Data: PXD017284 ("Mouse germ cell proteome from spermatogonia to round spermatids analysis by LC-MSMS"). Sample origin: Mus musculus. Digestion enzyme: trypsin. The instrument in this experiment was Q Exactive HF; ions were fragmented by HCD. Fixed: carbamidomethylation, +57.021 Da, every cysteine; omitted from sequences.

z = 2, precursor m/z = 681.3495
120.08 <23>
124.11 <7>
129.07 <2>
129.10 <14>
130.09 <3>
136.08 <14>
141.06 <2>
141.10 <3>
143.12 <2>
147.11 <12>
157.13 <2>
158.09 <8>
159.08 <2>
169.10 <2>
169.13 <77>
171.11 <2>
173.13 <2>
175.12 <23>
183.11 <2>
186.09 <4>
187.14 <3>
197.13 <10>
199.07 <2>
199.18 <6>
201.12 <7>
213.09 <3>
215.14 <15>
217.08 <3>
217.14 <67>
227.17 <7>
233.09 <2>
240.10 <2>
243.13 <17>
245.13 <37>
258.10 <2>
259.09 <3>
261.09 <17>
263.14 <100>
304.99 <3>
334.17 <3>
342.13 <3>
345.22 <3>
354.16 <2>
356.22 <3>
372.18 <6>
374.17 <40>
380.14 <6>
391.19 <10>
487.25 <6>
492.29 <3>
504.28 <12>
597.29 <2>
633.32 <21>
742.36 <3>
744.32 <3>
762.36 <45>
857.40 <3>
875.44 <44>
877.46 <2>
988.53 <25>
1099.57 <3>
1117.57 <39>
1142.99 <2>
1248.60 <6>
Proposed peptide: LMELLEEISER (0.99)
PTMs: none; Chemical formula: C58H100N14O21S; Calculated monoisotopic mass: 1360.6908 Da; Share of listed intensity explained: 58%; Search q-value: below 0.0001; Source protein: N-alpha-acetyltransferase 20 (Naa20, P61600); Species: Mus musculus; Neutral mass: 1360.684 Da; Residues the ladder does not order: S9-E10
Marked peaks: 217.14: a2 | 762.36: y6 | 875.44: y7 | 374.17: b3 | 1117.57: y9 | 245.13: b2 | 988.53: y8 | 175.12: y1 | 633.32: y5 | 243.13: internal-EL | 261.09: internal-ME | 215.14: internal-EL-CO | 504.28: y4 | 391.19: y3 | 158.09: y1-NH3 | 201.12: internal-IS | 227.17: internal-LL | 487.25: b4 | 1248.60: y10 | 199.18: internal-LL-CO | 356.22: internal-ELL | 217.08: internal-SE | 1099.57: y9-H2O | 259.09: internal-EE | 183.11: internal-IS-H2O | 173.13: internal-IS-CO | 233.09: internal-ME-CO | 199.07: internal-SE-H2O